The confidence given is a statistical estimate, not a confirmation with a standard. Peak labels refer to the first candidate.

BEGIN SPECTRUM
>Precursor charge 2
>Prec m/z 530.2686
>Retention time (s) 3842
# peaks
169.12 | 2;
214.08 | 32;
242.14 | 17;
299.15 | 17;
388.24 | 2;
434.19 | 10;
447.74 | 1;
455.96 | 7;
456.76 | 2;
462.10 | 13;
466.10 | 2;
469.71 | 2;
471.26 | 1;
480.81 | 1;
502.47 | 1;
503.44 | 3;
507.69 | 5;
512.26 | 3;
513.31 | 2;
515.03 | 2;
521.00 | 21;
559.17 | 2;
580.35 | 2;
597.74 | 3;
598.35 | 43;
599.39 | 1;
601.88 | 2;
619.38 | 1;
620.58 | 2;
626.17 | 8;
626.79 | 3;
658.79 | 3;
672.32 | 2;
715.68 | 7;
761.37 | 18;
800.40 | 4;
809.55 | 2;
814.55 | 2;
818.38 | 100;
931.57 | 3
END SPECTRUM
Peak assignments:
y3	388.24
y5	598.35
y6	761.37
y7	818.38
y8	931.57
b2	242.14
b3	299.15
b4	462.10
b6	672.32
y5-H2O	580.35
y7-H2O	800.40
a2	214.08
a4	434.19
precursor-H2O²⁺	521.00
y5 M+1	599.39
Likeliest peptide: [Carbamidomethyl]-AIGYPIHTM (85%)
Mods: carbamidomethylation on the N-terminus
Calculated mass: 1058.5219 Da
Precursor error: +0.7 ppm
Bond coverage: 5 of 8
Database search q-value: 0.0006
Neutral mass: 1058.523 Da
Order not fixed by the main ion series: P5-I6, H7-M9

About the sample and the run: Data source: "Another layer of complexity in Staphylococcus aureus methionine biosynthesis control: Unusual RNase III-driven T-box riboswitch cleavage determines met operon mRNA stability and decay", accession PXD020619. Sample origin: Staphylococcus aureus subsp. aureus str. Newman. Recorded for this sample: strain: Newman; material: cells; medium: chemically defined medium without methionine; treatment: methionine addition after methionine deprivation; dose: 10 mM methionine; time: 240 min after methionine addition; method: Orbitrap Elite, label-free. For digestion, trypsin was used. The fragmentation method was CID. Low-resolution MS/MS; allow 0.5 m/z on fragment masses.